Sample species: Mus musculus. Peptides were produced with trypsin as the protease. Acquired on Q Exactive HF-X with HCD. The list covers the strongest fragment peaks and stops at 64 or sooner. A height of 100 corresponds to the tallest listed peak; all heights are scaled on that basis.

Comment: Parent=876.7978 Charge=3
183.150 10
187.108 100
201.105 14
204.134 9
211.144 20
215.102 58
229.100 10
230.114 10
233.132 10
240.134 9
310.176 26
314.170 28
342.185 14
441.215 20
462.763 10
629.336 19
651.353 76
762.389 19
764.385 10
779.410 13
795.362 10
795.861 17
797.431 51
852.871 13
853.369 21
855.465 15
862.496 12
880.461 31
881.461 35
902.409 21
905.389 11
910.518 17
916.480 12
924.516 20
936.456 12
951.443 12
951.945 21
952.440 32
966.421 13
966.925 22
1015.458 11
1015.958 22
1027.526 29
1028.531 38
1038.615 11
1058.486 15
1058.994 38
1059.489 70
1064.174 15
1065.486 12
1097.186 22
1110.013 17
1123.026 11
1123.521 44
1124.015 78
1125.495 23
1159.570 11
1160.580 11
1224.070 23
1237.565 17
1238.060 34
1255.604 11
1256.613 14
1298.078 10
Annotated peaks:
  204.134 y2
  629.336 y6
  797.431 y8
  910.518 y9
  1038.615 y10
  862.496 y17++
  905.389 b7
  916.480 b16++
  187.108 y2-NH3
  342.185 y7-NH3++
  233.132 a2
  855.465 p-CH4SO+++
Best candidate: M[+15.9949]LEEKEEPGFLTGLKIPAPWAAGK (90%)
Modified residues: oxidation on M1
Explained intensity: 19%
Protein match: HECT domain E3 ubiquitin protein ligase 4 (Hectd4, E9Q2E4)
Observed mass: 2627.372 Da